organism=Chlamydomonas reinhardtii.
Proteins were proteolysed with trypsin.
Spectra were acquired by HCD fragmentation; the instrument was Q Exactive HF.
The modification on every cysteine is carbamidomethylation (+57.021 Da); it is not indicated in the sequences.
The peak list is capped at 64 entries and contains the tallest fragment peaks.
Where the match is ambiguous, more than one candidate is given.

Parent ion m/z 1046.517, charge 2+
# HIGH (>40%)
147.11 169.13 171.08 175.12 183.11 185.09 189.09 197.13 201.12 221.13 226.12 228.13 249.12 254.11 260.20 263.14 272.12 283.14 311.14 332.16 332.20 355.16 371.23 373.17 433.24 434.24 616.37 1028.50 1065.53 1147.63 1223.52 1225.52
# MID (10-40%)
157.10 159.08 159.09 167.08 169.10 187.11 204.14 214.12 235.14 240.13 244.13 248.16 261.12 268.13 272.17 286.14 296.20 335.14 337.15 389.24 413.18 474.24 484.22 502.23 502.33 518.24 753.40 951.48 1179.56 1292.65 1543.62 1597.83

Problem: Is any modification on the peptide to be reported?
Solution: Negative.

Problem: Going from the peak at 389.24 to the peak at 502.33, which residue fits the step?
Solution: Peak-to-peak difference 113.09; matches leucine or isoleucine (L/I), residue mass 113.08.

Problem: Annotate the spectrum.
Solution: y1 at 147.11, y2 at 260.20, y3 at 389.24, y4 at 502.33, y5 at 616.37, y8 at 951.48, y9 at 1065.53, y10 at 1179.56, y11 at 1292.65, b2 at 189.09, y3-H2O at 371.23, b2-H2O at 171.08, b3-H2O at 272.12, b4-H2O at 373.17, int NGY at 335.14

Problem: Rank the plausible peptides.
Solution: STTTFYVLNNGYDNLELK, 0.99

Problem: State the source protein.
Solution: Calponin-homology (CH) domain-containing protein (CHLRE_17g704300v5, A0A2K3CP55), residues 1265 to 1282.